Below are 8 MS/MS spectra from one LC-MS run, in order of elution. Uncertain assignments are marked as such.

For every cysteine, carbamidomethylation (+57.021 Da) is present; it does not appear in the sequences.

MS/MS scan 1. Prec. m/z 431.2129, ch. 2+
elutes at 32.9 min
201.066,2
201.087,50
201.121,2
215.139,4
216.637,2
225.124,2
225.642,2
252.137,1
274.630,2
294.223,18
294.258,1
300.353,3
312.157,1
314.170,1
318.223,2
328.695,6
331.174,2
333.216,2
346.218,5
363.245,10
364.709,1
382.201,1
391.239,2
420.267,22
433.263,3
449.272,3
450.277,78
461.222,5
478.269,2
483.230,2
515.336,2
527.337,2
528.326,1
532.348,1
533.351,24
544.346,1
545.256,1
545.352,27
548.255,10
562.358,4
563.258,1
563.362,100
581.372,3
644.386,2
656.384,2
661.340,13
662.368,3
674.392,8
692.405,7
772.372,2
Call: AEISS(+79.97)IR(+6.02), fair; or AELSS(+79.97)IR(+6.02), speculative
Mass alone cannot separate the I and L versions.
Peak labels, assuming the first:
201.066,2 <?>
201.087,50 <b2>
201.121,2 <int IS>
215.139,4 <?>
216.637,2 <?>
225.124,2 <?>
225.642,2 <y4-98^2>
252.137,1 <?>
274.630,2 <y4^2>
294.223,18 <y2>
294.258,1 <?>
300.353,3 <?>
312.157,1 <?>
314.170,1 <b3>
318.223,2 <?>
328.695,6 <?>
331.174,2 <y5^2>
333.216,2 <?>
346.218,5 <?>
363.245,10 <y3-98>
364.709,1 <?>
382.201,1 <?>
391.239,2 <?>
420.267,22 <?>
433.263,3 <?>
449.272,3 <?>
450.277,78 <y4-98>
461.222,5 <y3>
478.269,2 <?>
483.230,2 <?>
515.336,2 <?>
527.337,2 <?>
528.326,1 <?>
532.348,1 <?>
533.351,24 <?>
544.346,1 <?>
545.256,1 <?>
545.352,27 <?>
548.255,10 <y4>
562.358,4 <?>
563.258,1 <?>
563.362,100 <y5-98>
581.372,3 <?>
644.386,2 <?>
656.384,2 <?>
661.340,13 <y5>
662.368,3 <?>
674.392,8 <?>
692.405,7 <y6-98>
772.372,2 <y6-18>

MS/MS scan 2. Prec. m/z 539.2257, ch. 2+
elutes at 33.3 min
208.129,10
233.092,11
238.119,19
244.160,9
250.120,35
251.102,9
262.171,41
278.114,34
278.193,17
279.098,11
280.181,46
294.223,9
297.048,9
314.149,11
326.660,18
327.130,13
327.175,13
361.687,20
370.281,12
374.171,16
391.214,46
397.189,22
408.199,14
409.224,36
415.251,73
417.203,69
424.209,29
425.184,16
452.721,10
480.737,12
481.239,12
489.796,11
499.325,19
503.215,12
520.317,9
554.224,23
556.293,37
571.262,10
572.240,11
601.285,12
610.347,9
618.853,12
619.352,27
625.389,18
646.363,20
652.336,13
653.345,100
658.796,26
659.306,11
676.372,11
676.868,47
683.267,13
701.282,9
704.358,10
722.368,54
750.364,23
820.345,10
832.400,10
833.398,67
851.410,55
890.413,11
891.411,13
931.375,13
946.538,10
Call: GAES(+79.97)PFEEK(+4.03), firm
Peak labels:
208.129,10 <?>
233.092,11 <?>
238.119,19 <?>
244.160,9 <?>
250.120,35 <?>
251.102,9 <?>
262.171,41 <y2-18>
278.114,34 <?>
278.193,17 <?>
279.098,11 <?>
280.181,46 <y2>
294.223,9 <?>
297.048,9 <?>
314.149,11 <?>
326.660,18 <?>
327.130,13 <b4-98>
327.175,13 <y5^2>
361.687,20 <y6-98^2>
370.281,12 <?>
374.171,16 <int PFE>
391.214,46 <y3-18>
397.189,22 <?>
408.199,14 <?>
409.224,36 <y3>
415.251,73 <?>
417.203,69 <?>
424.209,29 <?>
425.184,16 <?>
452.721,10 <?>
480.737,12 <?>
481.239,12 <?>
489.796,11 <?>
499.325,19 <?>
503.215,12 <int PFEE>
520.317,9 <?>
554.224,23 <?>
556.293,37 <y4>
571.262,10 <?>
572.240,11 <?>
601.285,12 <?>
610.347,9 <?>
618.853,12 <?>
619.352,27 <?>
625.389,18 <?>
646.363,20 <?>
652.336,13 <?>
653.345,100 <y5>
658.796,26 <?>
659.306,11 <?>
676.372,11 <?>
676.868,47 <?>
683.267,13 <?>
701.282,9 <?>
704.358,10 <?>
722.368,54 <y6-98>
750.364,23 <?>
820.345,10 <y6>
832.400,10 <?>
833.398,67 <?>
851.410,55 <y7-98>
890.413,11 <?>
891.411,13 <?>
931.375,13 <y7-18>
946.538,10 <?>

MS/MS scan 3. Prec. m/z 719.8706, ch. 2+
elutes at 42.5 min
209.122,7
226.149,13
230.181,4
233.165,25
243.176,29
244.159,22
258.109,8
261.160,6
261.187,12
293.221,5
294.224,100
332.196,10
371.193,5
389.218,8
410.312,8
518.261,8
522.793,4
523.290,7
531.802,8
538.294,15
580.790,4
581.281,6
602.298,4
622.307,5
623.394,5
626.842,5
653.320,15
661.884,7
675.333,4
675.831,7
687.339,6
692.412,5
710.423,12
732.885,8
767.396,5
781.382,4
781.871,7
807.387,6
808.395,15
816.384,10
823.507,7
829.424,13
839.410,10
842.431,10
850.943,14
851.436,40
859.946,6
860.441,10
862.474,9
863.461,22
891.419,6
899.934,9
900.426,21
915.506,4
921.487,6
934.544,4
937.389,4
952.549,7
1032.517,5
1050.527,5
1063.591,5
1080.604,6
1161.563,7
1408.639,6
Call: FIQELSGSS(+79.97)PK(+4.03)R(+6.02), fair; or FIQELSGS(+79.97)SPK(+4.03)R(+6.02), speculative
Positional isomers that this scan does not fully resolve.
Peak labels, assuming the first:
209.122,7 <?>
226.149,13 <?>
230.181,4 <?>
233.165,25 <a2>
243.176,29 <?>
244.159,22 <?>
258.109,8 <?>
261.160,6 <b2>
261.187,12 <?>
293.221,5 <?>
294.224,100 <?>
332.196,10 <?>
371.193,5 <int IQE>
389.218,8 <b3>
410.312,8 <y3>
518.261,8 <b4>
522.793,4 <?>
523.290,7 <?>
531.802,8 <?>
538.294,15 <?>
580.790,4 <y10-18^2>
581.281,6 <y10-17^2>
602.298,4 <?>
622.307,5 <?>
623.394,5 <?>
626.842,5 <?>
653.320,15 <?>
661.884,7 <?>
675.333,4 <?>
675.831,7 <?>
687.339,6 <?>
692.412,5 <?>
710.423,12 <y7-98>
732.885,8 <?>
767.396,5 <?>
781.382,4 <?>
781.871,7 <?>
807.387,6 <?>
808.395,15 <y7>
816.384,10 <?>
823.507,7 <y8-98>
829.424,13 <?>
839.410,10 <?>
842.431,10 <?>
850.943,14 <?>
851.436,40 <?>
859.946,6 <?>
860.441,10 <?>
862.474,9 <?>
863.461,22 <?>
891.419,6 <?>
899.934,9 <?>
900.426,21 <?>
915.506,4 <?>
921.487,6 <y8>
934.544,4 <?>
937.389,4 <?>
952.549,7 <y9-98>
1032.517,5 <y9-18>
1050.527,5 <y9>
1063.591,5 <?>
1080.604,6 <y10-98>
1161.563,7 <y10-17>
1408.639,6 <?>

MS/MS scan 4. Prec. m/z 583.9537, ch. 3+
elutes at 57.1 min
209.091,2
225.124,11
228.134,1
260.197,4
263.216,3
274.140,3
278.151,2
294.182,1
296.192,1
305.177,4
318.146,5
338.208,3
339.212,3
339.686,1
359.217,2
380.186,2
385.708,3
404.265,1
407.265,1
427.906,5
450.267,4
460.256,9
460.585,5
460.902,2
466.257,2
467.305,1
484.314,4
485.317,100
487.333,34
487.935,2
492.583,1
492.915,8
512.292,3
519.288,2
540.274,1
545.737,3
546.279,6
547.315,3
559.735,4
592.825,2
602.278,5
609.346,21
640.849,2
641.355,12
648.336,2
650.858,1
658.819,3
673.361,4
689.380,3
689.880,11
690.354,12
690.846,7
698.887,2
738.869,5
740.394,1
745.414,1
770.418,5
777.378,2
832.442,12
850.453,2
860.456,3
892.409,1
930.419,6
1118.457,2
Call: TATPPGYK(+4.03)PGS(+79.97)PPSFR(+6.02), good
Peak labels:
209.091,2 <?>
225.124,11 <?>
228.134,1 <?>
260.197,4 <?>
263.216,3 <?>
274.140,3 <b3>
278.151,2 <?>
294.182,1 <?>
296.192,1 <?>
305.177,4 <y5^2>
318.146,5 <int PGY>
338.208,3 <?>
339.212,3 <?>
339.686,1 <y6-98^2>
359.217,2 <?>
380.186,2 <?>
385.708,3 <?>
404.265,1 <?>
407.265,1 <?>
427.906,5 <?>
450.267,4 <int PGYK(+4.03)>
460.256,9 <?>
460.585,5 <?>
460.902,2 <?>
466.257,2 <?>
467.305,1 <?>
484.314,4 <?>
485.317,100 <?>
487.333,34 <?>
487.935,2 <?>
492.583,1 <?>
492.915,8 <y13^3>
512.292,3 <y4>
519.288,2 <?>
540.274,1 <?>
545.737,3 <?>
546.279,6 <?>
547.315,3 <int PPGYK(+4.03)>
559.735,4 <?>
592.825,2 <y11-98^2>
602.278,5 <?>
609.346,21 <y5>
640.849,2 <?>
641.355,12 <y12-98^2>
648.336,2 <?>
650.858,1 <?>
658.819,3 <?>
673.361,4 <?>
689.380,3 <?>
689.880,11 <y13-98^2>
690.354,12 <?>
690.846,7 <?>
698.887,2 <?>
738.869,5 <y13^2>
740.394,1 <?>
745.414,1 <?>
770.418,5 <?>
777.378,2 <?>
832.442,12 <y8-98>
850.453,2 <?>
860.456,3 <?>
892.409,1 <?>
930.419,6 <y8>
1118.457,2 <?>

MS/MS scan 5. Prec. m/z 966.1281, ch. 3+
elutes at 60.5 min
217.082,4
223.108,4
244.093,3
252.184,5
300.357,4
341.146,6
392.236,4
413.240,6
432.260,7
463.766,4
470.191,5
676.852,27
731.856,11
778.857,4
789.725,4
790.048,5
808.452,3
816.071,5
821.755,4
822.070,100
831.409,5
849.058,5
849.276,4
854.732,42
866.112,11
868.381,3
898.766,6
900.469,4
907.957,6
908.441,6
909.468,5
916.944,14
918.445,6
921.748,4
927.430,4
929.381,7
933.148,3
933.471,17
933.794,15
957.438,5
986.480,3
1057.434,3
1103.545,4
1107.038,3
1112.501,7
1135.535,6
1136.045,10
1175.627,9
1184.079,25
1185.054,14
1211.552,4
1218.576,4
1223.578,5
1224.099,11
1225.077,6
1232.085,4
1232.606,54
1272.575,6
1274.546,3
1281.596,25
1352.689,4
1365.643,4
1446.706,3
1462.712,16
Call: AMK(+4.03)PPGGESSNLFGS(+79.97)PEEATPSSR(+6.02)PNR(+6.02), fair; or AMK(+4.03)PPGGESS(+79.97)NLFGSPEEATPSSR(+6.02)PNR(+6.02), speculative; or AMK(+4.03)PPGGES(+79.97)SNLFGSPEEATPSSR(+6.02)PNR(+6.02), speculative
Positional isomers that this scan does not fully resolve.
Peak labels, assuming the first:
217.082,4 <?>
223.108,4 <?>
244.093,3 <int GGE>
252.184,5 <?>
300.357,4 <?>
341.146,6 <int PGGE>
392.236,4 <y3>
413.240,6 <y7^2>
432.260,7 <b4>
463.766,4 <y8^2>
470.191,5 <?>
676.852,27 <y12^2>
731.856,11 <?>
778.857,4 <?>
789.725,4 <?>
790.048,5 <?>
808.452,3 <y7-17>
816.071,5 <?>
821.755,4 <?>
822.070,100 <?>
831.409,5 <?>
849.058,5 <?>
849.276,4 <?>
854.732,42 <y24^3>
866.112,11 <?>
868.381,3 <?>
898.766,6 <y25^3>
900.469,4 <?>
907.957,6 <?>
908.441,6 <?>
909.468,5 <?>
916.944,14 <?>
918.445,6 <?>
921.748,4 <?>
927.430,4 <?>
929.381,7 <?>
933.148,3 <?>
933.471,17 <p-98^3>
933.794,15 <?>
957.438,5 <?>
986.480,3 <?>
1057.434,3 <?>
1103.545,4 <?>
1107.038,3 <y21-98^2>
1112.501,7 <?>
1135.535,6 <y22-98^2>
1136.045,10 <y22-98^2 M+1>
1175.627,9 <?>
1184.079,25 <y23-98^2>
1185.054,14 <?>
1211.552,4 <?>
1218.576,4 <?>
1223.578,5 <?>
1224.099,11 <?>
1225.077,6 <?>
1232.085,4 <?>
1232.606,54 <y24-98^2>
1272.575,6 <y24-18^2>
1274.546,3 <?>
1281.596,25 <y24^2>
1352.689,4 <y12>
1365.643,4 <?>
1446.706,3 <b15-98>
1462.712,16 <?>

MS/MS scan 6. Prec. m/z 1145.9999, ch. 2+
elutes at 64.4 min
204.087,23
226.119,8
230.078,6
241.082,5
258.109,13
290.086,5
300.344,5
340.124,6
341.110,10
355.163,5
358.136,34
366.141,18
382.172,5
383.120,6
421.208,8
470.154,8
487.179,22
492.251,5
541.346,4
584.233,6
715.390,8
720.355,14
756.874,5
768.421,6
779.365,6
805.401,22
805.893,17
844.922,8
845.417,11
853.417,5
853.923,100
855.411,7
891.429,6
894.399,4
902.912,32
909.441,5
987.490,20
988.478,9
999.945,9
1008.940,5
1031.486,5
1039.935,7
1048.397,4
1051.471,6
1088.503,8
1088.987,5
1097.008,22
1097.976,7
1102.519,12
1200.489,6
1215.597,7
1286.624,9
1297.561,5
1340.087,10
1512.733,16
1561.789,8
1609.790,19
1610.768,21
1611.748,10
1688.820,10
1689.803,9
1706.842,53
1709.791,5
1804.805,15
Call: NDQEPPPEALDFS(+79.97)DDEK(+4.03)EK(+4.03), firm
Peak labels:
204.087,23 <?>
226.119,8 <?>
230.078,6 <b2>
241.082,5 <?>
258.109,13 <int QE>
290.086,5 <?>
300.344,5 <?>
340.124,6 <b3-18>
341.110,10 <b3-17>
355.163,5 <int QEP>
358.136,34 <b3>
366.141,18 <?>
382.172,5 <?>
383.120,6 <?>
421.208,8 <int EPPP>
470.154,8 <b4-17>
487.179,22 <b4>
492.251,5 <?>
541.346,4 <y4>
584.233,6 <b5>
715.390,8 <?>
720.355,14 <?>
756.874,5 <y13-98^2>
768.421,6 <?>
779.365,6 <?>
805.401,22 <y14-98^2>
805.893,17 <?>
844.922,8 <?>
845.417,11 <?>
853.417,5 <?>
853.923,100 <y15-98^2>
855.411,7 <?>
891.429,6 <?>
894.399,4 <y15-17^2>
902.912,32 <y15^2>
909.441,5 <?>
987.490,20 <y8-98>
988.478,9 <?>
999.945,9 <?>
1008.940,5 <?>
1031.486,5 <?>
1039.935,7 <?>
1048.397,4 <?>
1051.471,6 <?>
1088.503,8 <?>
1088.987,5 <?>
1097.008,22 <p-98^2>
1097.976,7 <?>
1102.519,12 <y9-98>
1200.489,6 <y9>
1215.597,7 <y10-98>
1286.624,9 <?>
1297.561,5 <?>
1340.087,10 <?>
1512.733,16 <y13-98>
1561.789,8 <?>
1609.790,19 <y14-98>
1610.768,21 <?>
1611.748,10 <?>
1688.820,10 <?>
1689.803,9 <?>
1706.842,53 <y15-98>
1709.791,5 <?>
1804.805,15 <y15>

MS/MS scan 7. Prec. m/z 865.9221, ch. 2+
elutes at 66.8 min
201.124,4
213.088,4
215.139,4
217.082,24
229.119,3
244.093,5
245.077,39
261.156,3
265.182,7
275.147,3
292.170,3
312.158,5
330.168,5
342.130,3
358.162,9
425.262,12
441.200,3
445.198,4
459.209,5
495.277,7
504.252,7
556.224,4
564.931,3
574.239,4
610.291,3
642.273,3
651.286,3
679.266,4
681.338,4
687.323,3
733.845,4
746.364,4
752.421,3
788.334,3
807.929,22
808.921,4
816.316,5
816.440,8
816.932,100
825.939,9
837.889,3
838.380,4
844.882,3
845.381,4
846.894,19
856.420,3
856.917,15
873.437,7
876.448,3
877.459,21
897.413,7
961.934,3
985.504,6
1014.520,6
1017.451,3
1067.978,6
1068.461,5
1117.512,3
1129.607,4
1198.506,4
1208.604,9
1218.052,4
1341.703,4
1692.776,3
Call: ER(+6.02)PDLEAPAPGS(+79.97)PFR(+6.02), firm
Peak labels:
201.124,4 <?>
213.088,4 <?>
215.139,4 <?>
217.082,24 <?>
229.119,3 <?>
244.093,5 <?>
245.077,39 <?>
261.156,3 <?>
265.182,7 <?>
275.147,3 <b2-17>
292.170,3 <b2>
312.158,5 <?>
330.168,5 <?>
342.130,3 <?>
358.162,9 <int DLE>
425.262,12 <y3>
441.200,3 <?>
445.198,4 <?>
459.209,5 <?>
495.277,7 <?>
504.252,7 <b4>
556.224,4 <?>
564.931,3 <?>
574.239,4 <y4-18>
610.291,3 <?>
642.273,3 <?>
651.286,3 <?>
679.266,4 <?>
681.338,4 <?>
687.323,3 <?>
733.845,4 <?>
746.364,4 <b6>
752.421,3 <y14-98^2>
788.334,3 <?>
807.929,22 <?>
808.921,4 <?>
816.316,5 <?>
816.440,8 <y8-98>
816.932,100 <p-98^2>
825.939,9 <?>
837.889,3 <?>
838.380,4 <?>
844.882,3 <?>
845.381,4 <?>
846.894,19 <?>
856.420,3 <?>
856.917,15 <p-18^2>
873.437,7 <?>
876.448,3 <?>
877.459,21 <?>
897.413,7 <y8-17>
961.934,3 <?>
985.504,6 <b9>
1014.520,6 <?>
1017.451,3 <?>
1067.978,6 <?>
1068.461,5 <?>
1117.512,3 <?>
1129.607,4 <y11-98>
1198.506,4 <?>
1208.604,9 <b12-98>
1218.052,4 <?>
1341.703,4 <y13-98>
1692.776,3 <?>

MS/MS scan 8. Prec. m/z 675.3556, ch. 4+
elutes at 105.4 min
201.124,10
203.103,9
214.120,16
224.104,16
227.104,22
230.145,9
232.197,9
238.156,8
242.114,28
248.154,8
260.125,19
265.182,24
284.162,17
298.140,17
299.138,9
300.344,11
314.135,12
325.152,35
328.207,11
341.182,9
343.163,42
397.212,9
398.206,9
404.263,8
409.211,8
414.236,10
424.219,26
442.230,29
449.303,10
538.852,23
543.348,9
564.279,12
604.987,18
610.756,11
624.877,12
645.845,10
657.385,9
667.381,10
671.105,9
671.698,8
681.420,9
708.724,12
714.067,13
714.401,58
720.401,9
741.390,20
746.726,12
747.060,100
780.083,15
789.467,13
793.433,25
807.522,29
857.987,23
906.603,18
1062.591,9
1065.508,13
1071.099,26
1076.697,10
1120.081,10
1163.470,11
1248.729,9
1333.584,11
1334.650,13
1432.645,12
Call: TGTTVPESIHS(+79.97)FIGDGLVK(+4.03)PEALNK(+4.03), good
Peak labels:
201.124,10 <int TV>
203.103,9 <int TT>
214.120,16 <?>
224.104,16 <?>
227.104,22 <int PE>
230.145,9 <?>
232.197,9 <int VK(+4.03)>
238.156,8 <?>
242.114,28 <b3-18>
248.154,8 <y2-17>
260.125,19 <b3>
265.182,24 <y2>
284.162,17 <?>
298.140,17 <int PEA>
299.138,9 <?>
300.344,11 <?>
314.135,12 <int PES>
325.152,35 <?>
328.207,11 <?>
341.182,9 <?>
343.163,42 <b4-18>
397.212,9 <?>
398.206,9 <?>
404.263,8 <y7^2>
409.211,8 <?>
414.236,10 <?>
424.219,26 <?>
442.230,29 <b5-18>
449.303,10 <y4>
538.852,23 <y10^2>
543.348,9 <?>
564.279,12 <int PESIH>
604.987,18 <y16^3>
610.756,11 <?>
624.877,12 <y12^2>
645.845,10 <?>
657.385,9 <y6-18>
667.381,10 <?>
671.105,9 <p-17^4>
671.698,8 <y18^3>
681.420,9 <y13^2>
708.724,12 <?>
714.067,13 <?>
714.401,58 <?>
720.401,9 <?>
741.390,20 <?>
746.726,12 <?>
747.060,100 <y20^3>
780.083,15 <y21^3>
789.467,13 <y15-98^2>
793.433,25 <?>
807.522,29 <y7>
857.987,23 <y16-98^2>
906.603,18 <?>
1062.591,9 <?>
1065.508,13 <?>
1071.099,26 <y20-98^2>
1076.697,10 <y10>
1120.081,10 <y20^2>
1163.470,11 <?>
1248.729,9 <y12>
1333.584,11 <?>
1334.650,13 <?>
1432.645,12 <b13-18>

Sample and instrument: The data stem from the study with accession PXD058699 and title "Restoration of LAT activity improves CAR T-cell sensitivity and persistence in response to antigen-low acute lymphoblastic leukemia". Sampled organism(s): Homo sapiens. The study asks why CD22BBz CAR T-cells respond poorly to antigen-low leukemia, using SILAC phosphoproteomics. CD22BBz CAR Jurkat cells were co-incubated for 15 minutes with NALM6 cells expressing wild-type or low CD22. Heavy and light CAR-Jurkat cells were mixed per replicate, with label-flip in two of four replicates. Conditions of this sample: strain: Jurkat (CD22BBz CAR clone) co-incubated with NALM6; material: cells; time: 15 min co-incubation; extract: phosphopeptides (TiO2 and Fe-NTA enrichment); fraction: high pH fraction 6. Protease used: trypsin. Instrument and fragmentation method: Q Exactive HF-X, HCD.